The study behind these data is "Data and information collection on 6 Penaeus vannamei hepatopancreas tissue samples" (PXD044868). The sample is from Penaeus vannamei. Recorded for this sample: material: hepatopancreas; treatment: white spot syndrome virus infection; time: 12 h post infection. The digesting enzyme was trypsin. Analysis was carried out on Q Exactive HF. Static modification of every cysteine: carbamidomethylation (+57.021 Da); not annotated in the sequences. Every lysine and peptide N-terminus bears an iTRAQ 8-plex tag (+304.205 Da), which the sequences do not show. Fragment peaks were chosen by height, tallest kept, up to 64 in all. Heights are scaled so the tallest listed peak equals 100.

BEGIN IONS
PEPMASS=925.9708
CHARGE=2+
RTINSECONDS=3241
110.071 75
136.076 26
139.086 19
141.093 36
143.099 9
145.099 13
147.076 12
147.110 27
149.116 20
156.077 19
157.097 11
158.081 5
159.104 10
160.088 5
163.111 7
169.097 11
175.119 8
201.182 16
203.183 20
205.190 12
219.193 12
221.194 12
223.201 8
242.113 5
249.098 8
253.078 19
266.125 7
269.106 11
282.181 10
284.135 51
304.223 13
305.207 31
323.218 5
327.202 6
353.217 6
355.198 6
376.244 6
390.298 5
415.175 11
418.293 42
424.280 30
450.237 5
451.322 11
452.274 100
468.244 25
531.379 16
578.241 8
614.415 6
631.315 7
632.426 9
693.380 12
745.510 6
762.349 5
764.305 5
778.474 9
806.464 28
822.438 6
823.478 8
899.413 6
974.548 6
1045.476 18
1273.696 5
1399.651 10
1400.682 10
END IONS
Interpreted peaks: 110.07 [H immonium], 136.08 [Y immonium], 147.08 [y1], 169.10 [int PA], 242.11 [int PSG], 266.13 [y2-H2O], 269.11 [int MH], 282.18 [int IPA], 284.14 [y2], 353.22 [int PALA], 355.20 [int PSGI], 415.18 [y3], 424.28 [a1], 452.27 [b1], 468.24 [int PALAD], 578.24 [y4], 693.38 [b4], 764.31 [y6], 778.47 [a5], 806.46 [b5], 974.55 [b7], 1045.48 [y9], 1273.70 [b10], 1399.65 [y13]
Plausible peptides:
1. FPSGIPALADYMHQ - 0.99
Precursor mass error: -3.7 ppm; Bond coverage: 9 of 13; Organism: Penaeus vannamei; Neutral mass: 1849.927 Da; Termini: one end was not made by the enzyme; Order not shown by the fragments: P2-G4, P6-A7, A9-D10